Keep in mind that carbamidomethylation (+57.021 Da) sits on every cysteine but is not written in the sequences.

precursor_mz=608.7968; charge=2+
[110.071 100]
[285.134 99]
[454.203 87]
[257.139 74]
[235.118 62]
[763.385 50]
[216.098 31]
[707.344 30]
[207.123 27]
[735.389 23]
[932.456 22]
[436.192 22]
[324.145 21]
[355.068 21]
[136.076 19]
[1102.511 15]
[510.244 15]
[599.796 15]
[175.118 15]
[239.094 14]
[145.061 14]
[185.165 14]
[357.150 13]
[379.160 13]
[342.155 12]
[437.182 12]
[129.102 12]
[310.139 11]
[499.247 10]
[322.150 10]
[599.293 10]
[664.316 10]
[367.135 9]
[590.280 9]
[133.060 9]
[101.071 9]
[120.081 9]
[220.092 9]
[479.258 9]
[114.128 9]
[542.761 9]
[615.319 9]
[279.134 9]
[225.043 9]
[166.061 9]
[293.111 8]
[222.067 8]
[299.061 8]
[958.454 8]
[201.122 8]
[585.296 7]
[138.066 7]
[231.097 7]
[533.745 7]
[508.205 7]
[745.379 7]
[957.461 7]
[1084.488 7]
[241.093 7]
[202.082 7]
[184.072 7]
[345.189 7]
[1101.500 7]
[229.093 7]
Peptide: HFGPAPGVPHSN (0.99)
PTMs: none
Formula: C55H77N17O15
Theoretical neutral mass: 1215.5785 Da
Precursor error: +0.4 ppm
Intensity explained: 63%
Bond coverage: 8 of 11
Cleavage: one end was not made by the enzyme
Peaks accounted for: 133.060 (y1) | 220.092 (y2) | 357.150 (y3) | 454.203 (y4) | 707.344 (y7) | 932.456 (y10) | 285.134 (b2) | 342.155 (b3) | 510.244 (b5) | 664.316 (b7) | 763.385 (b8) | 499.247 (b10²⁺) | 202.082 (y2-H2O) | 436.192 (y4-H2O) | 324.145 (b3-H2O) | 745.379 (b8-H2O) | 257.139 (a2) | 735.389 (a8) | 207.123 (PH-CO internal) | 235.118 (PH internal) | 322.150 (PHS internal) | 110.071 (imm(H)) | 120.081 (imm(F))

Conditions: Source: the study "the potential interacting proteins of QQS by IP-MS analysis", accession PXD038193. The origin of the sample is Arabidopsis thaliana. Conditions of this sample: material: anthers; time: flower stage 12-15; genotype: wild type; extract: anti-GFP immunoprecipitation. Protein digestion was performed with trypsin. Mass spectrometer: LTQ. Fragmentation method: HCD.